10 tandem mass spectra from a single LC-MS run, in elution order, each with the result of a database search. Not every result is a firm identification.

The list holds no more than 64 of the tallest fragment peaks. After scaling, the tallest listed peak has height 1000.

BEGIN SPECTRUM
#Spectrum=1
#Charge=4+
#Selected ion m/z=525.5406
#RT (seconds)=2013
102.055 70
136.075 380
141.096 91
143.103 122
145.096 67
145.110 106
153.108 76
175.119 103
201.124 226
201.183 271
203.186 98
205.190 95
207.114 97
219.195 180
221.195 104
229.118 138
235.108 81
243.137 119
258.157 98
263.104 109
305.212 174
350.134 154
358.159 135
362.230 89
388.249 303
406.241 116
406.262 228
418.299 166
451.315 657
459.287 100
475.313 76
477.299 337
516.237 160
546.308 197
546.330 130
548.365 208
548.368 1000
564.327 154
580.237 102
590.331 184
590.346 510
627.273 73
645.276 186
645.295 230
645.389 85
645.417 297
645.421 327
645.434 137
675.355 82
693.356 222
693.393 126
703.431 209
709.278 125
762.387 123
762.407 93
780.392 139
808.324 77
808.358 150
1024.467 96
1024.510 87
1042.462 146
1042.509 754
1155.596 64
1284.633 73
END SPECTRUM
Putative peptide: [iTRAQ8plex]-TASESFDLEVAPPK[iTRAQ8plex]
Estimated confidence: firm
Explained intensity: 39%
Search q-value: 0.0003
Assignments: 102.06 [Imm-E] | 305.21 [whole tag] | 350.13 [SFD internal] | 358.16 [DLE internal] | 406.26 [b1] | 451.32 [y1] | 459.29 [b2-H2O] | 477.30 [b2] | 548.37 [y2] | 564.33 [b3] | 645.42 [y3] | 675.36 [b4-H2O] | 762.39 [b5-H2O] | 780.39 [b5] | 1042.51 [b7] | 1155.60 [b8] | 1284.63 [b9]

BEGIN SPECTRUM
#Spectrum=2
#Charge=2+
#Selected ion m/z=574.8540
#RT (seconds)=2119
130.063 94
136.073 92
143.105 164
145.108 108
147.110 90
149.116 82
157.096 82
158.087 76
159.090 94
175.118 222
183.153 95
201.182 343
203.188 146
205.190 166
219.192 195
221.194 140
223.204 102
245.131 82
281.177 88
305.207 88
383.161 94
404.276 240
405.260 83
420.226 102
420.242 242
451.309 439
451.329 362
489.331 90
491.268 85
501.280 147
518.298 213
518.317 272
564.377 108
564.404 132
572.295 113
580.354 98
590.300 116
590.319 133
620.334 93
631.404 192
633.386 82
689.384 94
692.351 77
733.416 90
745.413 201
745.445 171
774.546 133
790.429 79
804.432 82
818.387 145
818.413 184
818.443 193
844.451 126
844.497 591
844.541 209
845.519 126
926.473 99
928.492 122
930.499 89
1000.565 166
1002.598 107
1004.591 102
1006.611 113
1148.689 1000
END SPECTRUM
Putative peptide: [iTRAQ8plex]-VNIPFVR
Estimated confidence: good
Explained intensity: 14%
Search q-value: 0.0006
Assignments: 175.12 [y1] | 404.28 [b1] | 501.28 [y4-NH3] | 518.30 [y4] | 518.32 [b2] | 631.40 [b3] | 745.45 [y6]

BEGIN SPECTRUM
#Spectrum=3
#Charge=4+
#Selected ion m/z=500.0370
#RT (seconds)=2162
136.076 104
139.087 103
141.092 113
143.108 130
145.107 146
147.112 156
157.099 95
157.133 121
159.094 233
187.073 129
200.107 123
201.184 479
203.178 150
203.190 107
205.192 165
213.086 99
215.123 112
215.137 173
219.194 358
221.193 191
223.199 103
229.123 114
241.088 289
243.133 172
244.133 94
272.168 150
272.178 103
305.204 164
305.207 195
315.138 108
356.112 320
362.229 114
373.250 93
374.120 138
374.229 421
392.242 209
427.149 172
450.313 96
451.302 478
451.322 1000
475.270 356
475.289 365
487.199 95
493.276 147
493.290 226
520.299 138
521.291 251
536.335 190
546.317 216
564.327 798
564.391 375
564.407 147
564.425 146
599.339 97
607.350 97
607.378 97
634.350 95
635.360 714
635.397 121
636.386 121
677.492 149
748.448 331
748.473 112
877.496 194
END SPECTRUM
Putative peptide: [iTRAQ8plex]-STAALEEDAQILK[iTRAQ8plex]
Estimated confidence: firm
Explained intensity: 36%
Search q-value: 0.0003
Assignments: 374.12 [EED internal] | 392.24 [b1] | 451.32 [y1] | 475.29 [b2-H2O] | 487.20 [LEED internal] | 493.29 [b2] | 536.34 [a3] | 546.32 [b3-H2O] | 564.33 [b3] | 564.41 [y2] | 635.36 [b4] | 677.49 [y3] | 748.45 [b5] | 877.50 [b6]

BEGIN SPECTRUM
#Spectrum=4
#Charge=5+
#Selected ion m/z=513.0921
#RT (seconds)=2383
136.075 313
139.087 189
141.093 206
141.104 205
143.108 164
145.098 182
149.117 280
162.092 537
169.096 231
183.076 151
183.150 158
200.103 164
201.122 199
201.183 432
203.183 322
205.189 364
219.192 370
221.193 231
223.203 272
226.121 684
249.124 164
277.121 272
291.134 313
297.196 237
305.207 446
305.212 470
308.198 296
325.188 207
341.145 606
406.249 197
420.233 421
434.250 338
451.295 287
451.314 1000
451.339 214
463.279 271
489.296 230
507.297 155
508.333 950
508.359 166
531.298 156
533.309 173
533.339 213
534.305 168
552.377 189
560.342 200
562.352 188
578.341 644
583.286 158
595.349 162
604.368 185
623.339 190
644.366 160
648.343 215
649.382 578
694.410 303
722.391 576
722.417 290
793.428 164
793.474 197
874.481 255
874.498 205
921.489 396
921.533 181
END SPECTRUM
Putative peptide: [iTRAQ8plex]-TTAAPAGVPPLPQDLEFTK[iTRAQ8plex]
Estimated confidence: tentative
Assignments: 305.21 [whole tag] | 451.31 [y1] | 489.30 [b2-H2O] | 560.34 [b3-H2O] | 578.34 [b3] | 649.38 [b4] | 874.50 [b7]

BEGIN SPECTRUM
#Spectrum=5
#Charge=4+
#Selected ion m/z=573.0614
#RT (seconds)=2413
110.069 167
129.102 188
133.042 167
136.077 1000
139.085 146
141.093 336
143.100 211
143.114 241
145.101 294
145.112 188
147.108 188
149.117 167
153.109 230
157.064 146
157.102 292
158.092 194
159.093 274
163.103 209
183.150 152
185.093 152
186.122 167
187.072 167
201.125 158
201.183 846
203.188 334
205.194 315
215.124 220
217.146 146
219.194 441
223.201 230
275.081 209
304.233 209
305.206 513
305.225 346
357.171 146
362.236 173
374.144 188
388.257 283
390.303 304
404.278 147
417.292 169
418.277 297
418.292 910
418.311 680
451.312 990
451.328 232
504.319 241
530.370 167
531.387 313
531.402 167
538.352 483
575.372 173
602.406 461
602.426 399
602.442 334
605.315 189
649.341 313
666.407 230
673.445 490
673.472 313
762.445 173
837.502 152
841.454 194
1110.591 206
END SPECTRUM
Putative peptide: [iTRAQ8plex]-LIAAYC[Carbamidomethyl]NVGDIEGASK[iTRAQ8plex]
Estimated confidence: firm
Explained intensity: 29%
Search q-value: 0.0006
Assignments: 133.04 [Imm-C(cam)] | 136.08 [Imm-Y] | 390.30 [a1] | 418.29 [b1] | 451.31 [y1] | 531.39 [b2] | 538.35 [y2] | 602.43 [b3] | 666.41 [y4] | 673.45 [b4] | 1110.59 [b7]

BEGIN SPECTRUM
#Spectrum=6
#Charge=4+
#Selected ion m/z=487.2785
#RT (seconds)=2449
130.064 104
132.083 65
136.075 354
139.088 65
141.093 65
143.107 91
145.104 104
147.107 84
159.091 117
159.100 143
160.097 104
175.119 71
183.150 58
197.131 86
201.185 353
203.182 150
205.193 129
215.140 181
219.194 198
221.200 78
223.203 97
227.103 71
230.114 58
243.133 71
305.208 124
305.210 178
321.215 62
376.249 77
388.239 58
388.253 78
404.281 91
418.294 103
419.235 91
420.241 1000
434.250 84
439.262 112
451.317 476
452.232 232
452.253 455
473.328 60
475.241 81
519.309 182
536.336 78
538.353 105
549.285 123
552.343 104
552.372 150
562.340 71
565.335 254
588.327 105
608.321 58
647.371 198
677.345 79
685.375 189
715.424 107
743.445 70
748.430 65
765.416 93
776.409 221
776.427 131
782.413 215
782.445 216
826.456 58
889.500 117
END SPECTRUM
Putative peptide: [iTRAQ8plex]-DVQELLTQYTK[iTRAQ8plex]
Estimated confidence: firm
Explained intensity: 31%
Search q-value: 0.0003
Assignments: 136.08 [Imm-Y] | 420.24 [b1] | 451.32 [y1] | 519.31 [b2] | 552.37 [y2] | 647.37 [b3] | 715.42 [y3] | 776.41 [b4] | 826.46 [y4-NH3] | 889.50 [b5]

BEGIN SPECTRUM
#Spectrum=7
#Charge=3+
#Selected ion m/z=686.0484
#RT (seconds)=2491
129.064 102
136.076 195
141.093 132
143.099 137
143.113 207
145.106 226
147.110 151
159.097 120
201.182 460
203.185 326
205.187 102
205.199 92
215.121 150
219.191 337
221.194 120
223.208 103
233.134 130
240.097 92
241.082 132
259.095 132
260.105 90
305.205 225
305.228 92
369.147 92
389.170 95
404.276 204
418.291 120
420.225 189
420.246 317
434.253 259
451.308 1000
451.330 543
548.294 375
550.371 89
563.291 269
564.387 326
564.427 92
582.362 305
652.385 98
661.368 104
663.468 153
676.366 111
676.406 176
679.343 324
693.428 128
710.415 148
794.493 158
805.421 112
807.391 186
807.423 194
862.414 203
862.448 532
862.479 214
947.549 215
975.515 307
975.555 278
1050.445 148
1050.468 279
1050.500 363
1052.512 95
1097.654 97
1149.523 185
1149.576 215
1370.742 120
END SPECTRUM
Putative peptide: [iTRAQ8plex]-DQMQQDVIMVLK[iTRAQ8plex]
Estimated confidence: good
Explained intensity: 22%
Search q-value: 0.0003
Assignments: 420.25 [b1] | 451.31 [y1] | 548.29 [b2] | 663.47 [y3] | 679.34 [b3] | 794.49 [y4] | 807.39 [b4] | 1050.47 [b6] | 1149.52 [b7]

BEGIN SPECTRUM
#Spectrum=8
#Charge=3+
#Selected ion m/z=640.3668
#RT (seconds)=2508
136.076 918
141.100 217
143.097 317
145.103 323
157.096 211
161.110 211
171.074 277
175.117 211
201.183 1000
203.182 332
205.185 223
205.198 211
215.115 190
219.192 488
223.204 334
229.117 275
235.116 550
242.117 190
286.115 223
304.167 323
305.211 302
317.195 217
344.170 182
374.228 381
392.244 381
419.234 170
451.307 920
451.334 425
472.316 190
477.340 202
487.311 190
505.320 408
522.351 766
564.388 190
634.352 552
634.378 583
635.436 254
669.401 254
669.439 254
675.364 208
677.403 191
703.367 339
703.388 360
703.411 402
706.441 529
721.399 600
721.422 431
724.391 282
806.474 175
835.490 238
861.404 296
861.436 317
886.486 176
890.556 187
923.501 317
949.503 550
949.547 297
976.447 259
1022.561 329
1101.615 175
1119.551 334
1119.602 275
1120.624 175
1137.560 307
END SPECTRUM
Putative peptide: [iTRAQ8plex]-SLESLDTSLFAK[iTRAQ8plex]
Estimated confidence: firm
Explained intensity: 28%
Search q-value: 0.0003
Assignments: 305.21 [whole tag] | 392.24 [b1] | 451.31 [y1] | 477.34 [a2] | 487.31 [b2-H2O] | 505.32 [b2] | 522.35 [y2] | 634.35 [y9-H2O++] | 634.38 [b3] | 703.39 [b4-H2O] | 721.40 [b4] | 949.50 [b6] | 1119.60 [b8-H2O]

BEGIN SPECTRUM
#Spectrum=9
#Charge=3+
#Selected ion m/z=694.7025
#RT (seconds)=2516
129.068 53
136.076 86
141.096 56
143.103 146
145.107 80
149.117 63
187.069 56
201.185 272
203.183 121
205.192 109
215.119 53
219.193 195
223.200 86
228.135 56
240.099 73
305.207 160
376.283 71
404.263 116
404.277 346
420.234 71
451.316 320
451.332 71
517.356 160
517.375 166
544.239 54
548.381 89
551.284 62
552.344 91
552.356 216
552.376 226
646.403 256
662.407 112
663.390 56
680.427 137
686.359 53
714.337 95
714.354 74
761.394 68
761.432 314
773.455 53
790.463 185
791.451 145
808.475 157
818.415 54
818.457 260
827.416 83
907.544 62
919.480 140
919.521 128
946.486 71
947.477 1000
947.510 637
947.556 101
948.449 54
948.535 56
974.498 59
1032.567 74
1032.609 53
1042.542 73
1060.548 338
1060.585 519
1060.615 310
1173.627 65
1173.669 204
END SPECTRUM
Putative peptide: [iTRAQ8plex]-DMYLFSLGSESPK[iTRAQ8plex]
Estimated confidence: good
Explained intensity: 9%
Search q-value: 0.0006
Assignments: 136.08 [Imm-Y] | 420.23 [b1] | 451.32 [y1] | 548.38 [y2] | 551.28 [b2] | 686.36 [a3] | 714.34 [b3] | 827.42 [b4] | 974.50 [b5]

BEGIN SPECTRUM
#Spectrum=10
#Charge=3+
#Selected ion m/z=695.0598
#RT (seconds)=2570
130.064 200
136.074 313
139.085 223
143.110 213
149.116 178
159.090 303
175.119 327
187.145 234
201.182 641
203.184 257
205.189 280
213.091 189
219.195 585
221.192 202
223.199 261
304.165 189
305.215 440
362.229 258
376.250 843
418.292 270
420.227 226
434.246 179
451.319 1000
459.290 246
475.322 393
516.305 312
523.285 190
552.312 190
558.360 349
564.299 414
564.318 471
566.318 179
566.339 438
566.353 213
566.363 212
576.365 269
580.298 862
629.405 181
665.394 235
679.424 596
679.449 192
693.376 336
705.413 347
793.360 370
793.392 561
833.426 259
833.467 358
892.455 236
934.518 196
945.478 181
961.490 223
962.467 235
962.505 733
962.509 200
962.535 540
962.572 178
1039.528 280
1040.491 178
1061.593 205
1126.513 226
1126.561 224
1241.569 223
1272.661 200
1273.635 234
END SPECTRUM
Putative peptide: [iTRAQ8plex]-GLTEQEVETILDK[iTRAQ8plex]
Estimated confidence: firm
Explained intensity: 27%
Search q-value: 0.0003
Assignments: 305.22 [whole tag] | 362.23 [b1] | 451.32 [y1] | 475.32 [b2] | 558.36 [b3-H2O] | 566.34 [y2] | 576.37 [b3] | 679.42 [y3] | 705.41 [b4] | 833.47 [b5] | 934.52 [a6] | 945.48 [b6-NH3] | 962.51 [b6] | 1061.59 [b7] | 1273.64 [b9-H2O]

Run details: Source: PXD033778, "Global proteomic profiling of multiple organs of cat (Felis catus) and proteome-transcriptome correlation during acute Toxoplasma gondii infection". The sample under study is from Felis catus. Conditions of this sample: time: 7 days post-infection. Digestion protease: trypsin. The peptides were measured on TripleTOF 5600.